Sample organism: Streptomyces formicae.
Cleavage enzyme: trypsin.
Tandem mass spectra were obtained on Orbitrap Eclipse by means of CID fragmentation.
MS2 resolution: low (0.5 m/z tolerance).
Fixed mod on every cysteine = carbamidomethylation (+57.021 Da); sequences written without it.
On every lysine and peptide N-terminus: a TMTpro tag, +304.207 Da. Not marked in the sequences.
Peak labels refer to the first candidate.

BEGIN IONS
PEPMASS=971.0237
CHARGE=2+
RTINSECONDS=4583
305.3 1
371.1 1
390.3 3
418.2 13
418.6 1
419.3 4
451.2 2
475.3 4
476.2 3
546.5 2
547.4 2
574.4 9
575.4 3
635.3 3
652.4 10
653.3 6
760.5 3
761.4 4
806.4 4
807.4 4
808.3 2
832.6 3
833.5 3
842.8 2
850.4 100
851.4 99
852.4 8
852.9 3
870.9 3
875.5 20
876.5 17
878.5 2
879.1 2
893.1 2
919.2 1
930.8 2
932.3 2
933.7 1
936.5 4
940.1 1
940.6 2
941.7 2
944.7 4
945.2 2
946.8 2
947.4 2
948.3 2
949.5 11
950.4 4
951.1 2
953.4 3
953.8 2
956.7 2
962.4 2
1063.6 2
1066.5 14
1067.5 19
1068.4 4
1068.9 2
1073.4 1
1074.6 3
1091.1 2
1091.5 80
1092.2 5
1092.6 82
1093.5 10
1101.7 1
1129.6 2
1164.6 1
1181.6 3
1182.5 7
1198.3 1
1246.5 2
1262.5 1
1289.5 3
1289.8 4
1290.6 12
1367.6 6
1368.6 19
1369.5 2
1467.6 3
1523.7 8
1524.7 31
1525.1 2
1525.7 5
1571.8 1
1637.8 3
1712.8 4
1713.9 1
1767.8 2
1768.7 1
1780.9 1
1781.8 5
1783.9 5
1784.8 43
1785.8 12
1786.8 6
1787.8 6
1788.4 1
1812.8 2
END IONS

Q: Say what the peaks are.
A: y6 652.4 | y8 850.4 | y10 1066.5 | y11 1181.6 | y12 1367.6 | y14 1523.7 | b1 418.2 | b2 475.3 | b3 574.4 | b4 760.5 | b5 875.5 | b7 1091.5 | y6-NH3 635.3 | y8-H2O 832.6 | y8-NH3 833.5 | y9-H2O 947.4 | b10-H2O 1368.6 | a1 390.3 | a7 1063.6 | b3 13C 575.4 | y6 13C 653.3 | b10-H2O 13C 1369.5

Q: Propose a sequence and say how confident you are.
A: IGVWDTDPTPPSPVR
Estimated confidence: very high

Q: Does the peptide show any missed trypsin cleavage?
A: Zero missed sites.

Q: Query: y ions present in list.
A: y6, y8, y10, y11, y12 and y14.

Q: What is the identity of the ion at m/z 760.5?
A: Peak at m/z 760.5, assigned b4: the first 4 residues (IGVW), charge 1+.

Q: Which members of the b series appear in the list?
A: b1, b2, b3, b4, b5 and b7.